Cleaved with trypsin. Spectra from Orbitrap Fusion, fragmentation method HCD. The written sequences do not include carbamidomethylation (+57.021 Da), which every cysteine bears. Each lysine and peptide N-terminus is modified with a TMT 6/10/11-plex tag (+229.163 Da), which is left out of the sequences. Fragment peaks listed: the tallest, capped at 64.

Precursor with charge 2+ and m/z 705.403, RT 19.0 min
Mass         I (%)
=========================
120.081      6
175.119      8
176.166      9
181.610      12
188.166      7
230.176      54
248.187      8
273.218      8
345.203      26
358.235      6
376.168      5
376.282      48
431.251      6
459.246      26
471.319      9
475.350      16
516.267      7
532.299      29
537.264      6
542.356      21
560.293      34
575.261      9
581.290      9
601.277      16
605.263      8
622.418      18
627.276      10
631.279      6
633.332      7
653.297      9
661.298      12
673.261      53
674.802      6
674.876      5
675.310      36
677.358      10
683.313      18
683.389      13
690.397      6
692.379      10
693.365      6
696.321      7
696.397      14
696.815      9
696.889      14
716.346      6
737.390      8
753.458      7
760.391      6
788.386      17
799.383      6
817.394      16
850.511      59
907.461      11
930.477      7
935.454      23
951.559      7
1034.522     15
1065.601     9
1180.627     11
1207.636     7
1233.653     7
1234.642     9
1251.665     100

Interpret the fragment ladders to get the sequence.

Precursor m/z 705.403 at 2+ works out to 1408.791 Da neutral mass.

y series, C-terminal end first, starting from the mass of water plus a proton (19.018):
y1 376.282: +357.264 = K(+229.16)
y2 475.350: +99.068 = V
y3 622.418: +147.068 = F
y4 753.458: +131.040 = M
y5 850.511: +97.053 = P
y6 951.559: +101.048 = T
y7 1065.601: +114.042 = N
From the last y ion to the intact peptide (MH+): 344.20 = D with the terminal +229.16

b ions in order from the N-terminus, measured from a proton (1.007):
b1 345.203: +344.196 = D with the terminal +229.16
b2 459.246: +114.043 = N
b3 560.293: +101.047 = T
b5 788.386: +228.093 = a mass that would fit D + L/I, or E + V, or M + P, or N + N
b6 935.454: +147.068 = F
b7 1034.522: +99.068 = V
Remainder from the last b ion to MH+ minus water: 357.27 = K(+229.16)

The matching sequence is DNTPMFVK, which has a calculated mass of 1408.779 Da.

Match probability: 99%
Ion assignments: {"y5": 850.511, "y1": 376.282, "b3": 560.293, "a3": 532.299, "b1": 345.203, "b2": 459.246, "b6": 935.454, "y3": 622.418, "b5": 788.386, "y2": 475.350, "b7": 1034.522, "precursor-H2O^2": 696.397, "precursor-NH3^2": 696.889, "a6": 907.461, "y7": 1065.601, "y6": 951.559, "y4": 753.458, "a2": 431.251, "a5": 760.391, "imm. F": 120.081, "PMF internal": 376.168}